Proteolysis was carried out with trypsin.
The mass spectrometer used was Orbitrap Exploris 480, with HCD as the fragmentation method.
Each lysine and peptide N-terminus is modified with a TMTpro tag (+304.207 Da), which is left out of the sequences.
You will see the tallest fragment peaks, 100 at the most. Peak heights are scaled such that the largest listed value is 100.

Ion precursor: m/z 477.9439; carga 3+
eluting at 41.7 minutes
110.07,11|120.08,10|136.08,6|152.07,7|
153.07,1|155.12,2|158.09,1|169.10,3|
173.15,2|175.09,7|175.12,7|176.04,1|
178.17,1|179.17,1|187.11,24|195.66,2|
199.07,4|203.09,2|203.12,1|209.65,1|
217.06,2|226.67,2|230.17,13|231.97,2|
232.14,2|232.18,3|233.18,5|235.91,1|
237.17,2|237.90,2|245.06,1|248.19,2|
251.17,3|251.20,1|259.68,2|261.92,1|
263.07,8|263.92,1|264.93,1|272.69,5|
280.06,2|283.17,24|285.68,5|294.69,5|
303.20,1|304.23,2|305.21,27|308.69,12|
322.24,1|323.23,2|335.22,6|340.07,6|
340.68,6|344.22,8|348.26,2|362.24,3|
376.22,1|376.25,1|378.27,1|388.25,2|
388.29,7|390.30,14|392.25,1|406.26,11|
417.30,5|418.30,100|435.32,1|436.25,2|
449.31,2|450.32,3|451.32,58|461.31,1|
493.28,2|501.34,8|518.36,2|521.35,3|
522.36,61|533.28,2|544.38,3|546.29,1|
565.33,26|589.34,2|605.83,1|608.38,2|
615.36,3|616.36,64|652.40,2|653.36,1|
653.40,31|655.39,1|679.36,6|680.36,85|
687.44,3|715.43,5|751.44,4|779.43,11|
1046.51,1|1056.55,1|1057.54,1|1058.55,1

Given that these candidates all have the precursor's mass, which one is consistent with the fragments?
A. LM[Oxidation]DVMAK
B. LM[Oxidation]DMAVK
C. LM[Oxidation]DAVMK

LM[Oxidation]DVMAK, candidate A. The counts of b and y ions that match are 7 for A, 4 for B and 4 for C.

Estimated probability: 99%
Peaks accounted for:
- 175.09: internal-MA-CO
- 203.09: internal-MA
- 263.07: internal-M[Oxidation]D
- 305.21: tag ion
- 390.30: a1
- 418.30: b1
- 451.32: y1
- 501.34: b2-CH4SO
- 522.36: y2
- 565.33: b2
- 616.36: b3-CH4SO
- 653.40: y3
- 680.36: b3
- 715.43: b4-CH4SO
- 751.44: a4
- 779.43: b4